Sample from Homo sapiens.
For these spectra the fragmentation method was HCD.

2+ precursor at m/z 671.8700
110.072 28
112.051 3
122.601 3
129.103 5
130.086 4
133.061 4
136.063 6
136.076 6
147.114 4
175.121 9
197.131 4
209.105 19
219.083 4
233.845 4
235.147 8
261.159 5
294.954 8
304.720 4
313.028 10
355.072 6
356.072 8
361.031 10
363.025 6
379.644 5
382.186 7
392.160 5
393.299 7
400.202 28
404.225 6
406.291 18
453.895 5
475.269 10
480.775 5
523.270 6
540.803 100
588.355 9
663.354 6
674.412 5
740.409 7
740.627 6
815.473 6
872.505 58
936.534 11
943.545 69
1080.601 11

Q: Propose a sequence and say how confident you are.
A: YVHAGNIIATQR (99%)

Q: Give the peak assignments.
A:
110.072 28 imm. H
112.051 3 unassigned
122.601 3 unassigned
129.103 5 unassigned
130.086 4 unassigned
133.061 4 unassigned
136.063 6 unassigned
136.076 6 imm. Y
147.114 4 unassigned
175.121 9 y1
197.131 4 unassigned
209.105 19 int. HA
219.083 4 unassigned
233.845 4 unassigned
235.147 8 a2
261.159 5 unassigned
294.954 8 unassigned
304.720 4 unassigned
313.028 10 unassigned
355.072 6 unassigned
356.072 8 unassigned
361.031 10 unassigned
363.025 6 unassigned
379.644 5 unassigned
382.186 7 b3-H2O
392.160 5 unassigned
393.299 7 unassigned
400.202 28 b3
404.225 6 y3
406.291 18 unassigned
453.895 5 unassigned
475.269 10 y4
480.775 5 unassigned
523.270 6 unassigned
540.803 100 y10^2
588.355 9 y5
663.354 6 parent-NH3^2
674.412 5 unassigned
740.409 7 unassigned
740.627 6 unassigned
815.473 6 y7
872.505 58 y8
936.534 11 unassigned
943.545 69 y9
1080.601 11 y10

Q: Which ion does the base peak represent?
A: That peak, m/z 540.803, is y10^2: the last 10 residues (HAGNIIATQR), charge 2+.